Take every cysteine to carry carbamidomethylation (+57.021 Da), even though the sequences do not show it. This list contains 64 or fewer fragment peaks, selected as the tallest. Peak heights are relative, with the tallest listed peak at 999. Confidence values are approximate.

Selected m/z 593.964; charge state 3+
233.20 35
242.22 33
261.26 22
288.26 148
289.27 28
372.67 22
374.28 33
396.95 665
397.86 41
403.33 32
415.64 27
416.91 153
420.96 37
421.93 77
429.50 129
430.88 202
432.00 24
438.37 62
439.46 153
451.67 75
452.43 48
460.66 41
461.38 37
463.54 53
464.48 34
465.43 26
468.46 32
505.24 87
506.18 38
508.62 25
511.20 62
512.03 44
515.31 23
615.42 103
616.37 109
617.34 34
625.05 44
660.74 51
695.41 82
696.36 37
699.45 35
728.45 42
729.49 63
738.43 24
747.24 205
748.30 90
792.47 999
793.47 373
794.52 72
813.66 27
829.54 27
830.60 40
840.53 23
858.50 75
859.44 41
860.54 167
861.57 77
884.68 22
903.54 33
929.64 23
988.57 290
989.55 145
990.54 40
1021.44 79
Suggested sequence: SDFHFLLQPYEDLR (99%)
Elemental formula: C83H118N20O24
Bonds covered: 7 of 13
Protein: Exonuclease (B9G79_03680, A0A1Z3ND36)
Position in protein: 219-232
Protein's organism: Bdellovibrio bacteriovorus
Fragment annotation: {"y2": 288.26, "b6 2+": 374.28, "y6 2+": 396.95, "y3": 403.33, "b7 2+": 430.88, "y4-NH3": 515.31, "b10 2+": 625.05, "y5": 695.41, "y5 isotope": 696.36, "y6": 792.47, "y6 isotope": 793.47, "b7": 860.54, "b7 isotope": 861.57, "b8": 988.57, "b8 isotope": 989.55}

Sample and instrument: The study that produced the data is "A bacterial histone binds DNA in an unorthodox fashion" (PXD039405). Conditions of this sample: organism: Bdellovibrio bacteriovorus; material: cells; extract: sucrose gradient top fraction (soluble cytosolic proteins); method: LTQ Orbitrap Velos, CID, 120 min stepped gradient. The sample was digested using trypsin. Spectra were acquired by CID fragmentation. Fragment tolerance: 0.5 m/z.